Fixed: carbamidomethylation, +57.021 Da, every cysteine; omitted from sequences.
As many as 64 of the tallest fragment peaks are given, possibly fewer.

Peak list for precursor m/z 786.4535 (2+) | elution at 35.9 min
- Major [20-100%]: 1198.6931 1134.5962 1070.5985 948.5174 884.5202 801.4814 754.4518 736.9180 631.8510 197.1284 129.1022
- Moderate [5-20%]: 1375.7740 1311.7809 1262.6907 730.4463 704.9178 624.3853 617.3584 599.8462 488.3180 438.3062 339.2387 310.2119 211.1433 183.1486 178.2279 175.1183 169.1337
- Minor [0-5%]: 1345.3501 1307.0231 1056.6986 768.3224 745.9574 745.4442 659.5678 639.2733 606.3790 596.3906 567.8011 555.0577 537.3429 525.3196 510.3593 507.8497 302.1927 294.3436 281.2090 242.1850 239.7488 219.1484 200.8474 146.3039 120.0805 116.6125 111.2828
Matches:
1. VPIKWM(ox)ALESILR 99%
Mods: oxidation on M6
Formula: C73H122N18O18S
Monoisotopic mass: 1570.8905 Da
Precursor mass error: +1.2 ppm
Matched intensity: 88%
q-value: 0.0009
Protein match: Receptor tyrosine-protein kinase erbB-2 (ERBB2, P04626)
Residues: 884-896
Order not fixed by the main ion series: S10-L12
Peaks accounted for: 169.1337 a2 | 175.1183 y1 | 183.1486 int. PI-CO | 197.1284 b2 | 211.1433 int. PI | 242.1850 int. IK | 310.2119 b3 | 339.2387 int. PIK | 438.3062 b4 | 488.3180 y4 | 525.3196 int. PIKW | 567.8011 y9++ | 596.3906 a5 | 599.8462 y10-CH4SO++ | 606.3790 b5-H2O | 617.3584 y5 | 624.3853 b5 | 631.8510 y10++ | 704.9178 y12-CH4SO++ | 730.4463 y6 | 736.9180 y12++ | 754.4518 parent-CH4SO++ | 801.4814 y7 | 884.5202 y8-CH4SO | 948.5174 y8 | 1070.5985 y9-CH4SO | 1134.5962 y9 | 1198.6931 y10-CH4SO | 1262.6907 y10 | 1311.7809 y11-CH4SO | 1375.7740 y11

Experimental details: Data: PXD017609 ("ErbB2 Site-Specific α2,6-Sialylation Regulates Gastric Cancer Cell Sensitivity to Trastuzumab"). The sample derives from Homo sapiens. Sample conditions: material: ErbB2 immunoprecipitate, gel band. The peptides come from proteins digested with trypsin. The fragmentation method was HCD, and the measurements were made on Orbitrap Fusion.